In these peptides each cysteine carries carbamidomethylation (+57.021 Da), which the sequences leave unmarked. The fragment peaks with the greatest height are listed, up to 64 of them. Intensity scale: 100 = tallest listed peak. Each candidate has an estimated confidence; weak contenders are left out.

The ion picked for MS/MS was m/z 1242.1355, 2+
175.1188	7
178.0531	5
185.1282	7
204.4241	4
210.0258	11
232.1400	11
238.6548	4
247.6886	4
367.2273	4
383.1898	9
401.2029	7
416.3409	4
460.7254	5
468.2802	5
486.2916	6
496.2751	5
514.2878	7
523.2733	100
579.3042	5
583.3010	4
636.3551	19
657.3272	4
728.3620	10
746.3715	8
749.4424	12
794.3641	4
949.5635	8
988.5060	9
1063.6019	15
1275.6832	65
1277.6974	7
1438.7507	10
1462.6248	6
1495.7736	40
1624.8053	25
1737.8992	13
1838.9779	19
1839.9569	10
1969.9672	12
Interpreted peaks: 175.12 [y1], 232.14 [y2], 523.27 [y5], 636.36 [y6], 749.44 [y7], 949.56 [y9], 1063.60 [y10], 1275.68 [y12], 1438.75 [y13], 1495.77 [y14], 1624.81 [y15], 1737.90 [y16], 1969.97 [y18], 185.13 [b2], 401.20 [b4], 514.29 [b5], 746.37 [b7], 988.51 [b9], 383.19 [b4-H2O], 496.28 [b5-H2O], 728.36 [b7-H2O], 486.29 [a5]
Peptide call: LAESLMTLEGYPDNTVLLPGHGR - 0.99
Modified residues: none; Molecular formula: C109H175N29O35S; Monoisotopic mass: 2482.2526 Da; Explained intensity: 80%; Cleavages seen: 15 of 22; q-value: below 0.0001; Source protein: Metallo-beta-lactamase family protein-like protein (LtaPh_2308000, A0A640KI35); Residues: 320-342

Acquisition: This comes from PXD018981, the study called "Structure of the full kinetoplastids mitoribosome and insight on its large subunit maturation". The study's record names Leishmania tarentolae and Trypanosoma cruzi cruzi. Digestion: trypsin. The peptide ions were fragmented by HCD; the mass spectrometer was Q Exactive.